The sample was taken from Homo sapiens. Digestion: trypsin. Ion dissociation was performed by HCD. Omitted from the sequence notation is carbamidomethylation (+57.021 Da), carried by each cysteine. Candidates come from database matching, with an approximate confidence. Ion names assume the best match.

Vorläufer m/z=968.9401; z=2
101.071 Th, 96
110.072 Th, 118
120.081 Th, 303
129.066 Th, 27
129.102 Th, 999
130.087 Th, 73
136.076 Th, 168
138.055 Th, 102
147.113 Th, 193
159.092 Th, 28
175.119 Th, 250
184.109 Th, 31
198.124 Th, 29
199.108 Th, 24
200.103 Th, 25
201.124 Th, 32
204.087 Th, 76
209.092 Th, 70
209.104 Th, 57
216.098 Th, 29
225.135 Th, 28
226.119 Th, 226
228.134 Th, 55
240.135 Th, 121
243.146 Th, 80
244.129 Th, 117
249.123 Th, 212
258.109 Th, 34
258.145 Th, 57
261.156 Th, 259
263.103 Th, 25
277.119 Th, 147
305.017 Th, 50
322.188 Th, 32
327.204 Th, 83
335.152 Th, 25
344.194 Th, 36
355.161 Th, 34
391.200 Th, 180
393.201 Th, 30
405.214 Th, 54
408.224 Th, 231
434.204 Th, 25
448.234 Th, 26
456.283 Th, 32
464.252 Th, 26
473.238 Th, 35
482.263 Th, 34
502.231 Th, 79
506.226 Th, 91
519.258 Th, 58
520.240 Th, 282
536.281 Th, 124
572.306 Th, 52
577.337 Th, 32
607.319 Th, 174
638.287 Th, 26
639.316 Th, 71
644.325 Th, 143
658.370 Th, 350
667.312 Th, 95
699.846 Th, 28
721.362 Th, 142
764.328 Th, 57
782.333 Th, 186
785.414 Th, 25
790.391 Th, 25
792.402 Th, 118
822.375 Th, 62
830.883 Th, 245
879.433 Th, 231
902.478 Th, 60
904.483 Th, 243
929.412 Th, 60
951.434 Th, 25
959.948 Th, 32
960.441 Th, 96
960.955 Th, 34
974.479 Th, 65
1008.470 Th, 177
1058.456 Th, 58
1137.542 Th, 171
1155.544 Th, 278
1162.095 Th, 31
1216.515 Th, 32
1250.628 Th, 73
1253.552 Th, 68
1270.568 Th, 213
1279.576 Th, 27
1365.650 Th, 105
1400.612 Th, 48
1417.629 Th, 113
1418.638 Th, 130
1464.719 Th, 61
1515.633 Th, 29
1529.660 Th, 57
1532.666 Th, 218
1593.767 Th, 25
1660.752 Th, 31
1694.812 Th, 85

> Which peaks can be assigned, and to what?
147.113 = y1 +K | 261.156 = y2 +N | 408.224 = y3 +F | 536.281 = y4 +Q | 607.319 = y5 +A | 721.362 = y6 +N | 792.402 = y7 +A | 879.433 = y8 +S | 1008.470 = y9 +E | 1155.544 = y10 +F | 1270.568 = y11 +D | 1417.629 = y12 +F | 1532.666 = y13 +D | 1660.752 = y14 +K | 830.883 = y14++ | 277.119 = b2 +FE | 405.214 = b3 +K | 520.240 = b4 +D | 667.312 = b5 +F | 782.333 = b6 +D | 929.412 = b7 +F | 1058.456 = b8 +E | 1216.515 = b10 +SA | 1529.660 = b13 +NAQ | 129.102 = y1-H2O | 130.087 = y1-NH3 | 244.129 = y2-NH3 | 391.200 = y3-NH3 | 519.258 = y4-NH3 | 1137.542 = y10-H2O | 1253.552 = y11-NH3 | 1400.612 = y12-NH3 | 1515.633 = y13-NH3 | 822.375 = y14-NH3++ | 502.231 = b4-H2O | 764.328 = b6-H2O | 249.123 = a2 | 639.316 = a5 | 200.103 = internal AQ | 240.135 = internal EK-H2O | 258.145 = internal EK | 263.103 = internal DF | 506.226 = internal KDFD | 101.071 = Imm-Q | 120.081 = Imm-F | 1418.638 = y12 M+1

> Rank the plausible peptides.
FEKDFDFESANAQFNK
Confidence: near certain
Alternative assignments: none
Probably co-isolated: NKTEVDIYNSDPLICR (2+, m/z 968.98): 175.119 = y1 | 243.146 = b2 | 335.152 = y2 | 344.194 = b3 | 448.234 = y3 | 473.238 = b4 | 572.306 = b5 | 658.370 = y5 | 1250.628 = y10 | 1279.576 = b11 | 1365.650 = y11 | 1464.719 = y12 | 1593.767 = y13 | 1694.812 = y14